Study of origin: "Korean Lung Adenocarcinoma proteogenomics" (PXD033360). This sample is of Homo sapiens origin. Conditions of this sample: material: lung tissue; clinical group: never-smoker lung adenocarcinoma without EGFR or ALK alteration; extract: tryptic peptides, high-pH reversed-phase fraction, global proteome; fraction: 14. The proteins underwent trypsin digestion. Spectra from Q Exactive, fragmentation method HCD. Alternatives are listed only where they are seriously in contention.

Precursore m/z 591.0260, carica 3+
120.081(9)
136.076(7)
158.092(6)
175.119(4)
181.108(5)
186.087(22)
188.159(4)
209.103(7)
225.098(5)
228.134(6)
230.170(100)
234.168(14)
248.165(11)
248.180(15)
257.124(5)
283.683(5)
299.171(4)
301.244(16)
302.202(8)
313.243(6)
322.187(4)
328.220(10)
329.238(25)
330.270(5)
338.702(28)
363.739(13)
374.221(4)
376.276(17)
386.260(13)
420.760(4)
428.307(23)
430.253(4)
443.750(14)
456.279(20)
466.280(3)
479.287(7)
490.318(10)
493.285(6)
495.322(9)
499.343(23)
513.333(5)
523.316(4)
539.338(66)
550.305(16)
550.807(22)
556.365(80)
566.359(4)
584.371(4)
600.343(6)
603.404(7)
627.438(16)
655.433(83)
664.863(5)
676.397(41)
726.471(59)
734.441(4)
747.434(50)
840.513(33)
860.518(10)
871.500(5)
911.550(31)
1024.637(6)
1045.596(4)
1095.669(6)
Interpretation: [+229.1629]-VVAGVANALAHK[+229.1629]Y (confident, 99%)
PTMs: a TMT 6/10/11-plex tag on the N-terminus and a TMT 6/10/11-plex tag on K12
Molecular formula: C76[13C]8H137N19[15N]2O20
Matched intensity: 77%
Bond coverage: 11 of 12
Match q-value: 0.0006
Observed mass: 1770.056 Da
Order taken from the database: K12-Y13
Peak identities: 539.338 = y2 | 676.397 = y3 | 338.702 = y3(2+) | 747.434 = y4 | 374.221 = y4(2+) | 860.518 = y5 | 466.280 = y6(2+) | 1045.596 = y7 | 329.238 = b1 | 428.307 = b2 | 499.343 = b3 | 556.365 = b4 | 655.433 = b5 | 726.471 = b6 | 840.513 = b7 | 911.550 = b8 | 1024.637 = b9 | 1095.669 = b10 | 550.305 = y8-NH3(2+) | 301.244 = a1 | 627.438 = a5 | 158.092 = internal AN-CO | 181.108 = internal AH-CO | 186.087 = internal AN | 209.103 = internal AH | 228.134 = internal VAG | 257.124 = internal ANA | 299.171 = internal NAL | 322.187 = internal LAH | 495.322 = internal HK[+229.1629] | 566.359 = internal AHK[+229.1629] | 136.076 = imm(Y) | 230.170 = intact tag | 550.807 = y8-NH3(2+) iso1